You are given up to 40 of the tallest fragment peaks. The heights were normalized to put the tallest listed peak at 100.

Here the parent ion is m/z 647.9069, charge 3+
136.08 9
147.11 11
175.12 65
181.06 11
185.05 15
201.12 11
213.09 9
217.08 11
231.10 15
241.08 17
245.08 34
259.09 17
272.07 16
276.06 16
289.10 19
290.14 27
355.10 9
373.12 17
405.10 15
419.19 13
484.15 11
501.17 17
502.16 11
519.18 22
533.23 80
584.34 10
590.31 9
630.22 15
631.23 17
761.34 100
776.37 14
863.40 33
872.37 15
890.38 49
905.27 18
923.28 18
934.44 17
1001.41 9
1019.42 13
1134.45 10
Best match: QC[+57.0215]TEEC[+57.0215]DEELDNEDR (99%)
PTMs: carbamidomethylation on C2 and carbamidomethylation on C6
Chemical formula: C72H112N22O37S2
Precursor error: -0.6 ppm
Cleavages seen: 10 of 14
Organism: Sparus aurata
Measured neutral mass: 1940.699 Da
Labelled peaks:
175.12	y1+
213.09	internal TE-H2O
217.08	internal DE-CO
231.10	internal TE
241.08	internal EE-H2O
245.08	internal DE
259.09	internal EE
272.07	b2-NH3+
276.06	internal C[+57.0215]D
289.10	b2+
290.14	y2+
373.12	b3-NH3+
405.10	internal EC[+57.0215]D
419.19	y3+
501.17	b4-H2O+
502.16	b4-NH3+
519.18	b4+
533.23	y4+
630.22	b5-H2O+
631.23	y5-NH3+
761.34	y6+
872.37	y7-H2O+
890.38	y7+
905.27	b7-H2O+
923.28	b7+
1001.41	y8-H2O+
1019.42	y8+
1134.45	y9+
Probable second peptide in the scan: LSC[+57.0215]ASGEVC[+57.0215]GVR (2+), giving b2+ 201.12, y5+ 590.31, y7+ 776.37, y8+ 863.40, y9+ 934.44

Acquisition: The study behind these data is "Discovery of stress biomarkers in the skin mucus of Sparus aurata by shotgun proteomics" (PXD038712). The sample under study is from Sparus aurata. Experimental condition: material: skin mucus; treatment: hypoxia. Protease used: trypsin. Note that the instrument was Q Exactive.